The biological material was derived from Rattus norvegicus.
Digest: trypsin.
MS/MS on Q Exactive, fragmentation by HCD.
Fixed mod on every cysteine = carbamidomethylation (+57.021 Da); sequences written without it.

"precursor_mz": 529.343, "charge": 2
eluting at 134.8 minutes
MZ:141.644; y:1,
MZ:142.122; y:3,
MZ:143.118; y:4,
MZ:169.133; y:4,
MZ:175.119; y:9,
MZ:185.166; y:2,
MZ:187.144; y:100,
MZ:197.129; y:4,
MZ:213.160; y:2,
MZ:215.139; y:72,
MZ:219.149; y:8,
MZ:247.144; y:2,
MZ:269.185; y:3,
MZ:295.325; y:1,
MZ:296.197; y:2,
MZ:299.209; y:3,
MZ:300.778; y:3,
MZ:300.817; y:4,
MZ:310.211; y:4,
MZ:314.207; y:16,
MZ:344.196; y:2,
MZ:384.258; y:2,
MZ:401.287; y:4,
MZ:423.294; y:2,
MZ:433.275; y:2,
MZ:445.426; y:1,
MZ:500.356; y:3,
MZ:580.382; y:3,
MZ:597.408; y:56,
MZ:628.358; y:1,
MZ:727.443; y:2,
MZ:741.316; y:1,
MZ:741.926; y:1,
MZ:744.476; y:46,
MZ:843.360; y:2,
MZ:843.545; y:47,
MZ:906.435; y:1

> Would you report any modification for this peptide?
No reportable modification.

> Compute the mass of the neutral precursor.
Subtract 1.00728 from the m/z and multiply the result by 2: 1056.671 Da.

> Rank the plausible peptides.
TLVFPVLIR
Match confidence: firm, 99%

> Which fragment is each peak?
175.12 (y1), 185.17 (int(LV-CO)), 187.14 (a2), 197.13 (b2-H2O), 213.16 (int(LV)), 215.14 (b2), 219.15 (int(VF-CO)), 247.14 (int(VF)), 296.20 (b3-H2O), 299.21 (y5++), 310.21 (int(PVL)), 314.21 (b3), 344.20 (int(VFP)), 384.26 (y3-NH3), 401.29 (y3), 423.29 (int(PVLI)), 500.36 (y4), 580.38 (y5-NH3), 597.41 (y5), 727.44 (y6-NH3), 744.48 (y6), 843.55 (y7)

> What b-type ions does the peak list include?
b2 and b3.

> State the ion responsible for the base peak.
At m/z 187.144: a2, corresponding to the first 2 residues (TL), charge 1+, minus CO.

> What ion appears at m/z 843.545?
The m/z 843.545 peak is y7, meaning the last 7 residues (VFPVLIR), charge 1+.